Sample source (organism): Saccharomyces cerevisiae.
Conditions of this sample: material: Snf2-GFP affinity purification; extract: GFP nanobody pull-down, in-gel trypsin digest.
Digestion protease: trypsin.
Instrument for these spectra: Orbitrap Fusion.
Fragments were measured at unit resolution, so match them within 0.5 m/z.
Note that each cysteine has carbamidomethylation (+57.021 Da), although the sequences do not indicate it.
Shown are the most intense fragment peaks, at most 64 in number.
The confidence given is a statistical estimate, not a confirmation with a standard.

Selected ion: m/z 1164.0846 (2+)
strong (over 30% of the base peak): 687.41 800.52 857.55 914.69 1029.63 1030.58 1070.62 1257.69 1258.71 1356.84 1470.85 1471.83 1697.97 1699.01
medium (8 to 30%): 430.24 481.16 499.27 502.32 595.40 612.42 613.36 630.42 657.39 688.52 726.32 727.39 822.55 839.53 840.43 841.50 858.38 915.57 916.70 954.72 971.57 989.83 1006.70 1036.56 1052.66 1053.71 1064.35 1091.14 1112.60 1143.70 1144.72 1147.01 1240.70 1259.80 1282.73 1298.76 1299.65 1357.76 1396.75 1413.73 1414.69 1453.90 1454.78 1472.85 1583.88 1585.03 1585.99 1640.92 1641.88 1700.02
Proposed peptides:
* SLN(deam)SNININVNNN(deam)NIGQQQVK [very low]
* SLNSN(deam)ININVNNN(deam)NIGQQQVK [very low]
* SLNSNIN(deam)INVNNN(deam)NIGQQQVK [very low]
* SLN(deam)SNININVNNNN(deam)IGQQQVK [very low]
These differ only in where the modification sits.
Neutral mass: 2326.155 Da
Annotation for the leading candidate: y13 = 1470.85 | y6 = 687.41 | y11 = 1257.69 | y13 13C = 1471.83 | y11 13C = 1258.71 | y15 13C = 1699.01 | y15 = 1697.97 | y8 = 914.69 | y9 = 1029.63 | b10 = 1070.62 | y7 = 800.52 | y12 = 1356.84 | b8 = 857.55 | y9 13C = 1030.58 | b8-NH3 = 840.43 | b15 = 1640.92 | y8 13C = 915.57 | b10-H2O = 1052.66 | y14 = 1583.88 | y6 13C = 688.52 | y10 = 1143.70 | y19²⁺ = 1064.35 | b13 = 1413.73 | b6-H2O or y5-H2O = 612.42 | b10-H2O 13C = 1053.71 | b8-H2O = 839.53 | b7-NH3 = 727.39 | b15 13C = 1641.88 | y10 13C = 1144.72 | b6 or y5 = 630.42 | y18²⁺ = 1006.70 | y14 13C = 1585.03 | y12 13C = 1357.76 | b13 13C = 1414.69 | y4 = 502.32 | b13-NH3 = 1396.75 | b5-H2O = 499.27 | b12 = 1298.76 | b9 = 971.57 | b8-NH3 13C = 841.50 | y11-NH3 = 1240.70 | b8 13C = 858.38